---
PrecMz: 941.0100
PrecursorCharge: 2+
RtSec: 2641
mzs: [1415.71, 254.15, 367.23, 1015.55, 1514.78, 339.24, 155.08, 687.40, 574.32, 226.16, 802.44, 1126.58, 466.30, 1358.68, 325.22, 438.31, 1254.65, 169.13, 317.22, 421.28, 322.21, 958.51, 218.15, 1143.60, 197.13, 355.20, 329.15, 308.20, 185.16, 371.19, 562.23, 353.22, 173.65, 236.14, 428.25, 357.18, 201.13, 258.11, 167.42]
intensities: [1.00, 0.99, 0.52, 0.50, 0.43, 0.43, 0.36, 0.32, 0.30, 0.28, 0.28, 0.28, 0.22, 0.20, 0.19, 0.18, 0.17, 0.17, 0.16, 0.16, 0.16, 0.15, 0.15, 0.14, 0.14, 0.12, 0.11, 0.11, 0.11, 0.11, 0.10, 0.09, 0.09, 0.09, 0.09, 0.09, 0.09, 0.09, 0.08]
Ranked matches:
1. GPVLVGSQQGGVDIEQVAK [0.99]
Theoretical neutral mass: 1880.0003 Da; Precursor mass error: +2.7 ppm; Backbone bonds with an ion: 12 of 18; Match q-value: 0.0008; Observed mass: 1880.005 Da
Labelled peaks: [(218.15, "y2+"), (317.22, "y3+"), (574.32, "y5+"), (687.40, "y6+"), (802.44, "y7+"), (1015.55, "y10+"), (1143.60, "y11+"), (1358.68, "y13+"), (1415.71, "y14+"), (1514.78, "y15+"), (155.08, "b2+"), (254.15, "b3+"), (367.23, "b4+"), (466.30, "b5+"), (201.13, "y2-NH3+"), (428.25, "y4-NH3+"), (1126.58, "y11-NH3+"), (1254.65, "y12-NH3+"), (236.14, "b3-H2O+"), (226.16, "a3+"), (339.24, "a4+"), (438.31, "a5+"), (169.13, "internal PV-CO"), (197.13, "internal PV"), (258.11, "internal EQ"), (329.15, "internal GGVD"), (357.18, "internal EQV"), (371.19, "internal IEQ")]

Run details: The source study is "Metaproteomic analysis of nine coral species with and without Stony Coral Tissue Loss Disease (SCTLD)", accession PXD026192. Digestion: trypsin. Note that the instrument was Orbitrap Fusion Lumos.